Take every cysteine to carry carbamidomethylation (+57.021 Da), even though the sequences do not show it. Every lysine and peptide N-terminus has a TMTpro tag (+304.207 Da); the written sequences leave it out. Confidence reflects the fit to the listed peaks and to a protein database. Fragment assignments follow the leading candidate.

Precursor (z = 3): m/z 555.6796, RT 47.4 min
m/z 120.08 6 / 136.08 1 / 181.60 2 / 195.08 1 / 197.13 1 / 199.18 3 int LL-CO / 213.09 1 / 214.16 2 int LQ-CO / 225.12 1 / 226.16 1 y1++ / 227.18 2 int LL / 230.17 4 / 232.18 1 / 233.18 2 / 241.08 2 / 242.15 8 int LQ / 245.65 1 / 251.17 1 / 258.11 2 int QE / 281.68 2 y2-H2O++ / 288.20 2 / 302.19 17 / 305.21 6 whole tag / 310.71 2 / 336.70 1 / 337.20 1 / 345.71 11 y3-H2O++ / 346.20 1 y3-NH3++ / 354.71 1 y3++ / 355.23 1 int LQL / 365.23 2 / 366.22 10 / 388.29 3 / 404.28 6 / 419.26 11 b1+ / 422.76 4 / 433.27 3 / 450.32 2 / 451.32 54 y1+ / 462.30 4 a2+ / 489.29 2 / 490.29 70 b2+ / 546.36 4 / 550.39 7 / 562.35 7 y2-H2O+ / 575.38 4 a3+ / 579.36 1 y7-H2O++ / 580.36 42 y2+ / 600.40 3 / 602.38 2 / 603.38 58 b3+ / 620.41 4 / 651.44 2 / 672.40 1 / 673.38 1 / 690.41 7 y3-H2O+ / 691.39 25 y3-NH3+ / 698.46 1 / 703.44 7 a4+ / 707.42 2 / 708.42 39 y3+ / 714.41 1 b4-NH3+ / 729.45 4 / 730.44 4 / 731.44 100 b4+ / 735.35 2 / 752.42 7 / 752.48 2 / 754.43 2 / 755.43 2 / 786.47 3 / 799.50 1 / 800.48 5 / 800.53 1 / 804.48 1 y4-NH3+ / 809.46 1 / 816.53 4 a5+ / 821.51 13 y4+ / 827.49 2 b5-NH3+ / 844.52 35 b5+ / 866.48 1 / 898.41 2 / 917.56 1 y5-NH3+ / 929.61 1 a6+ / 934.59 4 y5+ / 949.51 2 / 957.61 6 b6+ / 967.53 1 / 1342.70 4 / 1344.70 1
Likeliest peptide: NALQLLQEK
Reliability: very high, 99%
Runners-up: none in contention
PTMs: only the fixed ones | Mass error: +3.1 ppm | Intensity explained: 77% | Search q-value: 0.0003 | Protein: CST complex subunit STN1 (Stn1, Q8K2X3) | Position in protein: 279-287 | Observed mass: 1664.017 Da

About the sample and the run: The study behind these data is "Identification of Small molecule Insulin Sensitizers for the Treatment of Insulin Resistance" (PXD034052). Derived from Mus musculus. Experimental condition: multiplex: pooled TMTpro-16plex channels of mixed experimental conditions. Enzyme used for proteolysis: trypsin. The measurements used Orbitrap Eclipse as the mass spectrometer and HCD for fragmentation.